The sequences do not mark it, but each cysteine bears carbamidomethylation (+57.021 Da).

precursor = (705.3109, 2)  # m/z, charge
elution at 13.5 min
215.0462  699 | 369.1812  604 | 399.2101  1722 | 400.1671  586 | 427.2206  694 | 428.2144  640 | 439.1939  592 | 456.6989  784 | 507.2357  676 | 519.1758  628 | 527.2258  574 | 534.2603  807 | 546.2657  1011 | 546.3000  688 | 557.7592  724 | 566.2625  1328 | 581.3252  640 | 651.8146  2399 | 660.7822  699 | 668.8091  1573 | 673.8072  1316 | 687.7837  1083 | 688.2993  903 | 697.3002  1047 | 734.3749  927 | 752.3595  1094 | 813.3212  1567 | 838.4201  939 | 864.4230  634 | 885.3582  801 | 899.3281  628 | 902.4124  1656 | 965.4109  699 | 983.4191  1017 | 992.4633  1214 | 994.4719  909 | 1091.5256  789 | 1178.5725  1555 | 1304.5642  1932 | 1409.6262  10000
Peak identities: 399.21: y3+, 902.41: y7+, 566.26: y9++, 369.18: y6-H2O++, 838.42: y7-CH4SO+, 507.24: y8-NH3++, 557.76: y9-NH3++
Candidate sequences:
  DYTQM[Oxidation]NELHSR - strong, 90%
Theoretical neutral mass: 1408.6041 Da; Bonds covered: 3 of 10; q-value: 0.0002; Neutral mass: 1408.607 Da; Order not fixed by the main ion series: D1-Y2, T3-Q4, M5-L8, H9-R11

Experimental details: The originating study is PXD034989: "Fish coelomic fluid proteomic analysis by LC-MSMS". The peptides come from proteins digested with trypsin. What were the spectra measured on? timsTOF Pro.